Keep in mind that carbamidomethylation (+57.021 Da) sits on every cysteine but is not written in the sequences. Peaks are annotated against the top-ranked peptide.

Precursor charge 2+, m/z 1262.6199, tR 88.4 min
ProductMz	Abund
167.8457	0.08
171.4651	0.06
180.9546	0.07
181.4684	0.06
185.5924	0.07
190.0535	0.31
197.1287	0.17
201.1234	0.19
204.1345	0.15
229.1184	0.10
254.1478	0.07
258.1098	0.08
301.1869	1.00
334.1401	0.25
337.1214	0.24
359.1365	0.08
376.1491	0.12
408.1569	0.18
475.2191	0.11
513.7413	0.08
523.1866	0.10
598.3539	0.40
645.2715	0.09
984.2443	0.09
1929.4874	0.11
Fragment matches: 204.1345 y_2, 301.1869 y_3, 598.3539 y_6, 190.0535 b_1, 337.1214 b_2, 408.1569 b_3, 523.1866 b_4, 197.1287 VP internal, 201.1234 TV internal, 229.1184 DL internal, 254.1478 VPG internal, 334.1401 FAD internal
Sequence: [+42.0106]-M[+15.9949]FADLDYDIEEDKLGIPTVPGK [0.90]
Modifications: acetylation on the N-terminus and oxidation on M1
Calculated monoisotopic mass: 2523.2091 Da
Precursor error: +6.4 ppm
Measured neutral mass: 2523.225 Da
Order taken from the database: L5-I16, P17-V19, G21-K22

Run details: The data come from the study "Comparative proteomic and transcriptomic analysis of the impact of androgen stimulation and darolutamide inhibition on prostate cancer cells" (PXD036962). The biological material was derived from Homo sapiens. Recorded for this sample: strain: VCaP; material: prostate cancer cell line. Enzyme used for proteolysis: trypsin. Instrument = Q Exactive Plus; fragmentation = HCD.